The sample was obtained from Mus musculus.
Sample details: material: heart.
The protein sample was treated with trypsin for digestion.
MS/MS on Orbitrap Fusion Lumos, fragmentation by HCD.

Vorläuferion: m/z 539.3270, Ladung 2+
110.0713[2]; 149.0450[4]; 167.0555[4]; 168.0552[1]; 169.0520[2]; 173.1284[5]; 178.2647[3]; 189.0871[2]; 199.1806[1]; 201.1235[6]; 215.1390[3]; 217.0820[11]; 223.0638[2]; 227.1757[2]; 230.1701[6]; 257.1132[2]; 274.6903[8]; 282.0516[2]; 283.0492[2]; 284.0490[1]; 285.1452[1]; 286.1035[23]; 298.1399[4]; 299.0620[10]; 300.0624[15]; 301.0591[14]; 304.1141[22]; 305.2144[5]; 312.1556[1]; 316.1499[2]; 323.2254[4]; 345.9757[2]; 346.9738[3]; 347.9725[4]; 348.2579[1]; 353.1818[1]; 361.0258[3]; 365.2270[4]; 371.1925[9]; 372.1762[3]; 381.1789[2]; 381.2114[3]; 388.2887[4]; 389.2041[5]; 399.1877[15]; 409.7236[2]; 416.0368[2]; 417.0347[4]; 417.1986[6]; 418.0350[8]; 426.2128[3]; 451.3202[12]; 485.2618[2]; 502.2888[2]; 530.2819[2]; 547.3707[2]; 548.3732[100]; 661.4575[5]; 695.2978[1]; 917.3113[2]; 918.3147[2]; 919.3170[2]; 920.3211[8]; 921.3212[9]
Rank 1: TDSLLPK[TMTpro]
Confidence: good, 95%
Runners-up: none in contention
Modifications: a TMTpro tag on K7
Formula: C42[13C]7H85N9[15N]2O15
Calculated monoisotopic mass: 1076.6402 Da
Precursor error: -0.7 ppm
Cleavages seen: 5 of 6
Taxon: Mus musculus
Order not fixed by the main ion series: T1-D2
Fragment ions:
451.3202  y1
548.3732  y2
661.4575  y3
217.0820  b2
304.1141  b3
417.1986  b4
530.2819  b5
286.1035  b3-H2O
399.1877  b4-H2O
189.0871  a2
389.2041  a4
502.2888  a5
173.1284  int SL-CO
199.1806  int LL-CO
201.1235  int SL
227.1757  int LL
298.1399  int DSL-H2O
316.1499  int DSL
305.2144  tag ion